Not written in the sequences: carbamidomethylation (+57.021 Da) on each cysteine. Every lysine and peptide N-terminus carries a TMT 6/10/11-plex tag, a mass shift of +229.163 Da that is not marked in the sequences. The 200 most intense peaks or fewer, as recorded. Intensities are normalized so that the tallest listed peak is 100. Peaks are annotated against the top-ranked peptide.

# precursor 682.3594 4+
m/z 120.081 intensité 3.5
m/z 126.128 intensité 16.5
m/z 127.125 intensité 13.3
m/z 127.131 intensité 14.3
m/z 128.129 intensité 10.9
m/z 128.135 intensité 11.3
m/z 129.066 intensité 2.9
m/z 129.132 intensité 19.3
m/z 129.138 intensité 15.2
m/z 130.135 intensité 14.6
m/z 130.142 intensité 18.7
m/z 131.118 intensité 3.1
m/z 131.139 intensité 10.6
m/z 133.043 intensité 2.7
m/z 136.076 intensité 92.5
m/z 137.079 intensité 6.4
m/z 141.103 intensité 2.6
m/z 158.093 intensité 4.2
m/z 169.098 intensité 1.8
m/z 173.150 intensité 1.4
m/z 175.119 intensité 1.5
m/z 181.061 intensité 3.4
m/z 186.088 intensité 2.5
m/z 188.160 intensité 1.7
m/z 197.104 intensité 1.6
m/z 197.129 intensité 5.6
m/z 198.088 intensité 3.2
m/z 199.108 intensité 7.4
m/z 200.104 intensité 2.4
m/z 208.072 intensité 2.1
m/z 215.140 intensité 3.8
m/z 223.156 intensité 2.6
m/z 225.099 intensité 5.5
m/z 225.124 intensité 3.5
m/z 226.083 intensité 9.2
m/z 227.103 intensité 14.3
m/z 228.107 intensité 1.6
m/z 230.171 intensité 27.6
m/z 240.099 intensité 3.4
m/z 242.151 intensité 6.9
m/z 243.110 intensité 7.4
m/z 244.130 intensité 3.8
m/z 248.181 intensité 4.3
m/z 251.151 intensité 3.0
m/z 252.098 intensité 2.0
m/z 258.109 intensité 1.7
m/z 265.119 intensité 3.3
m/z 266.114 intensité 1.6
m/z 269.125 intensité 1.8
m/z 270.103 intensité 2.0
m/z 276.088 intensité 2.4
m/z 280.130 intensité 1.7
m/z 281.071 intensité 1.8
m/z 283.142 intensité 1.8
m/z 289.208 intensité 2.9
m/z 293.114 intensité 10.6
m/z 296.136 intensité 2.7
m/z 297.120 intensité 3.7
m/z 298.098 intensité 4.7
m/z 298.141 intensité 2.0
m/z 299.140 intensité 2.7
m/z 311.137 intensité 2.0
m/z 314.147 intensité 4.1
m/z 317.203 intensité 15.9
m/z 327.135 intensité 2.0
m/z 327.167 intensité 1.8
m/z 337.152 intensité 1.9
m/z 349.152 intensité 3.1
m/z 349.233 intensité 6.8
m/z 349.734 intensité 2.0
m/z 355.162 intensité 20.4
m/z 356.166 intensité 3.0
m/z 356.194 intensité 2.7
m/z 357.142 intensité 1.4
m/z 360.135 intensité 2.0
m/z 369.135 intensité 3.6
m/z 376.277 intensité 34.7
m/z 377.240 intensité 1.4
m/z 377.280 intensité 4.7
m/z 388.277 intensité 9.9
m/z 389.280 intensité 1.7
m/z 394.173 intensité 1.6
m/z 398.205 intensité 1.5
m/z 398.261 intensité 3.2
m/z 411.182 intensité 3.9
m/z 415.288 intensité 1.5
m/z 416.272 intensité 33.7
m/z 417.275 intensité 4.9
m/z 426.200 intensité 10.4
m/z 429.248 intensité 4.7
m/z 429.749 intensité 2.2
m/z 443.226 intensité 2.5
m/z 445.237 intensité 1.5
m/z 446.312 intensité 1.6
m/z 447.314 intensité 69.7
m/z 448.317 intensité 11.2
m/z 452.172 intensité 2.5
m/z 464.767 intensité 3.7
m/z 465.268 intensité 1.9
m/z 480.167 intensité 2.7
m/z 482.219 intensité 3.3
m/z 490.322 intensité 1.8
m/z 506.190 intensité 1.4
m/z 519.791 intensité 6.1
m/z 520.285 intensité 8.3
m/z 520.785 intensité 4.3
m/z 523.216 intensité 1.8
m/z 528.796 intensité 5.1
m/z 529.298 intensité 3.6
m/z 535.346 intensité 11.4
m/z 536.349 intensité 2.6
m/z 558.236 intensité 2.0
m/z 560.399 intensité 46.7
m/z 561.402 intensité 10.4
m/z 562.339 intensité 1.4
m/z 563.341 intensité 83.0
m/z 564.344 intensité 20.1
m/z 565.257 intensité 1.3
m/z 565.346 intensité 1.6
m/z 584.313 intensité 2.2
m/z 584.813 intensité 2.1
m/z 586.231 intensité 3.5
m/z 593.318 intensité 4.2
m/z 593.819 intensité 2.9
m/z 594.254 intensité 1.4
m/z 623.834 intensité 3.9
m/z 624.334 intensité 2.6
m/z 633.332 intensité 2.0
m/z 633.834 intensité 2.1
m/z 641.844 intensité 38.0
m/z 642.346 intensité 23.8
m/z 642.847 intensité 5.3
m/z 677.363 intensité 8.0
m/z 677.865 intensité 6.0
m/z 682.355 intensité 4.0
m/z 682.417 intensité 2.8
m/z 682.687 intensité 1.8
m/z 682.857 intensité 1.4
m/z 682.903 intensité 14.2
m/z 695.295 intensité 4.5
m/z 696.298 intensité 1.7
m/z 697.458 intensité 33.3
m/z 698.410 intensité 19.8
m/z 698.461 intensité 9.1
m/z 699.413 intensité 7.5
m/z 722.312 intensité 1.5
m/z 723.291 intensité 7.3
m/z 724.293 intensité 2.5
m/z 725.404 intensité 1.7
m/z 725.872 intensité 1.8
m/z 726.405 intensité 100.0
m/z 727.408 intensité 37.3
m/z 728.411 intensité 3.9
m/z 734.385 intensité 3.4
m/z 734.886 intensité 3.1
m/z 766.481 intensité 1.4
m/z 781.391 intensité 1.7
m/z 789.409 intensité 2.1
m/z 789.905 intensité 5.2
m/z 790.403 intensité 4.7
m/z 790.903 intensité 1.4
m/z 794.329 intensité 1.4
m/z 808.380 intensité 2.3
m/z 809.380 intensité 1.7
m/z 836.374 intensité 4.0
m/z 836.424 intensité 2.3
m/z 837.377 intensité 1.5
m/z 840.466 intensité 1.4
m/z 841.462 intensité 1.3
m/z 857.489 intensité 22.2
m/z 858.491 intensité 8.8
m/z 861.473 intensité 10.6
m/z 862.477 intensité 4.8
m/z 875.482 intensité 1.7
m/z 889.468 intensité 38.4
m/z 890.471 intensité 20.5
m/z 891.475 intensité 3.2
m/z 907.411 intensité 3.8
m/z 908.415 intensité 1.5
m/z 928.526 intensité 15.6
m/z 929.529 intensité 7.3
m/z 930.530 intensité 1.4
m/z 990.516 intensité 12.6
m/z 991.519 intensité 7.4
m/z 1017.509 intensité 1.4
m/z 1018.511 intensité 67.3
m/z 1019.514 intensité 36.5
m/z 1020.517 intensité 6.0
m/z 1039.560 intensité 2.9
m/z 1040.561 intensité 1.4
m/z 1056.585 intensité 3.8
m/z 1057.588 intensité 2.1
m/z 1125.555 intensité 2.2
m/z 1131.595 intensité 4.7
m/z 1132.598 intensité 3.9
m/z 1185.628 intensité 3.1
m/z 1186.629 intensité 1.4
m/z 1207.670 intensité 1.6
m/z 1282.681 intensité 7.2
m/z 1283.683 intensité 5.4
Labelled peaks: y1 +K at 376.28, y2 +A at 447.31, y3 +L at 560.40, y4 +H at 697.46, y4 2+ at 349.23, y5 +C at 857.49, y5 2+ at 429.25, y6 +A at 928.53, y6 2+ at 464.77, y7 +Q at 1056.59, y7 2+ at 528.80, y8 +E at 1185.63, y8 2+ at 593.32, y9 +P at 1282.68, y9 2+ at 641.84, y10 2+ +A at 677.36, y11 2+ +N at 734.39, b1 +S at 317.20, b2 +V at 416.27, b3 +F at 563.34, b4 +Y at 726.41, b5 +Y at 889.47, b6 +E at 1018.51, b7 +I at 1131.60, y5-NH3 at 840.47, y7-NH3 at 1039.56, y7-NH3 2+ at 520.29, y8-H2O 2+ at 584.31, y9-NH3 2+ at 633.33, y11-NH3 2+ at 725.87, y12-H2O 2+ at 789.41, y12-NH3 2+ at 789.91, b2-H2O at 398.26, a1 at 289.21, a2 at 388.28, a3 at 535.35, a4 at 698.41, a5 at 861.47, a6 at 990.52, precursor 4+ at 682.36, int AP-CO at 141.10, int NA-CO at 158.09, int AP at 169.10, int NA at 186.09, int PE-CO at 199.11, int QA at 200.10, int HL-CO at 223.16, int PE at 227.10, int EQ-H2O at 240.10, int IQ at 242.15, int QN at 243.11, int HL at 251.15, int EQ at 258.11, int YE-CO at 265.12, int CH-CO at 270.10, int APE-H2O at 280.13, int NAP at 283.14, int YE at 293.11, int CH at 298.10, int APE at 298.14, int YY-CO at 299.14, int QNA at 314.15, int YY at 327.14, int PEQ-H2O at 337.15, int PEQ at 355.16, int IQN at 356.19, int QAC at 360.14, int ACH at 369.14, int CHL at 411.18, int APEQ at 426.20, int ACHL at 482.22, int PEQAC at 586.23, int PEQACH at 723.29, immonium F at 120.08, immonium C(cam) at 133.04, immonium Y at 136.08, intact tag at 230.17, tag reporter at 126.13, tag reporter at 127.13, tag reporter at 127.13, tag reporter at 128.13, tag reporter at 128.14, tag reporter at 129.13, tag reporter at 129.14, tag reporter at 130.14, tag reporter at 130.14, tag reporter at 131.14, immonium Y M+1 at 137.08, int PE M+1 at 228.11, y4 2+ M+1 at 349.73, int PEQ M+1 at 356.17, y1 M+1 at 377.28, a2 M+1 at 389.28, b2 M+1 at 417.28, y5 2+ M+1 at 429.75, y2 M+1 at 448.32, y6 2+ M+1 at 465.27, y7-NH3 2+ M+1 at 520.79, y7 2+ M+1 at 529.30, a3 M+1 at 536.35, y3 M+1 at 561.40, b3 M+1 at 564.34, b3 M+2 at 565.35, y8-H2O 2+ M+1 at 584.81, y8 2+ M+1 at 593.82, y9-NH3 2+ M+1 at 633.83, y9 2+ M+1 at 642.35, y9 2+ M+2 at 642.85, y10 2+ M+1 at 677.87, y4 M+1 at 698.46, a4 M+1 at 699.41, int PEQACH M+1 at 724.29, b4 M+1 at 727.41, b4 M+2 at 728.41, y11 2+ M+1 at 734.89, y12-NH3 2+ M+1 at 790.40, y12-NH3 2+ M+2 at 790.90, y5-NH3 M+1 at 841.46, y5 M+1 at 858.49, a5 M+1 at 862.48, b5 M+1 at 890.47, b5 M+2 at 891.48, y6 M+1 at 929.53, y6 M+2 at 930.53, a6 M+1 at 991.52, b6 M+1 at 1019.51, b6 M+2 at 1020.52, y7-NH3 M+1 at 1040.56, y7 M+1 at 1057.59, b7 M+1 at 1132.60, y8 M+1 at 1186.63, y9 M+1 at 1283.68
Best match: SVFYYEIQNAPEQACHLAK, probability 0.99
Modifications: only the fixed ones | Formula: C118[13C]8H190N28[15N]2O35S | Precursor mass error: +5.3 ppm | Bonds covered: 18 of 18 | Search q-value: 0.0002 | From protein: 14-3-3 protein gamma (Ywhag, P61982) | Protein's organism: Mus musculus | Observed mass: 2725.408 Da | Termini: one end was not made by the enzyme | Order not shown by the fragments: none

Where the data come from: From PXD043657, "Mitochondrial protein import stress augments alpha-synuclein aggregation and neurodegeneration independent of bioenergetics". The origin of the sample is Mus musculus. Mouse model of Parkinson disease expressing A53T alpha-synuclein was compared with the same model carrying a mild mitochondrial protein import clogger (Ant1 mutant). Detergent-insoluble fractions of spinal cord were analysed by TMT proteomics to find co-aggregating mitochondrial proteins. Conditions of this sample: material: spinal cord, Triton X-100 insoluble fraction; extract: 0.5% Triton X-100 insoluble fraction. Digest: trypsin. Recorded on Orbitrap Fusion Lumos.